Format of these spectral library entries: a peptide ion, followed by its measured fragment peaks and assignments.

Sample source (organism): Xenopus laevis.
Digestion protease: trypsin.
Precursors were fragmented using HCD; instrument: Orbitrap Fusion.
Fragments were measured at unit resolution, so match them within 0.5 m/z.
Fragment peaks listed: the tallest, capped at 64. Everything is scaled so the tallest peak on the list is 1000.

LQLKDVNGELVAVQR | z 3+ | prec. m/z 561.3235
129.2[601]
136.0[504]
147.1[546]
173.1[323]
175.1[524] "y1"
185.2[467]
201.1[256]
213.1[363]
233.2[187]
242.1[472] "b2"
243.2[248]
286.1[303] "y2-17"
300.3[191]
301.1[182]
318.0[196]
369.4[180]
376.3[181]
389.1[197]
402.2[297] "y3"
413.7[268]
446.2[248]
473.2[1000] "y4"
474.2[260] "y4 isotope"
487.9[289]
536.3[327]
551.5[298]
572.2[918] "y5"
573.2[328] "y5 isotope"
611.6[198]
624.2[225]
632.3[269] "b12-17(2+) or b12-18(2+)"
650.5[286]
685.5[765] "y6"
686.5[200] "y6 isotope"
721.2[233] "y13(2+)"
734.1[386]
740.2[212]
743.0[217]
745.3[232]
769.0[213]
809.2[289]
822.5[121]
844.4[198]
869.4[119]
891.3[212]
898.4[118]
933.4[148]
934.6[161]
946.3[132]
969.3[140]
985.4[157] "y9"
997.5[233] "b9"
1003.9[88]
1005.5[216]
1007.4[104]
1008.4[70]
1083.7[59]
1093.7[64]
1109.7[121]
1110.4[135] "b10"
1111.7[56]
1168.7[66]
1182.5[100]
1199.5[82] "y11"
Probability: 99%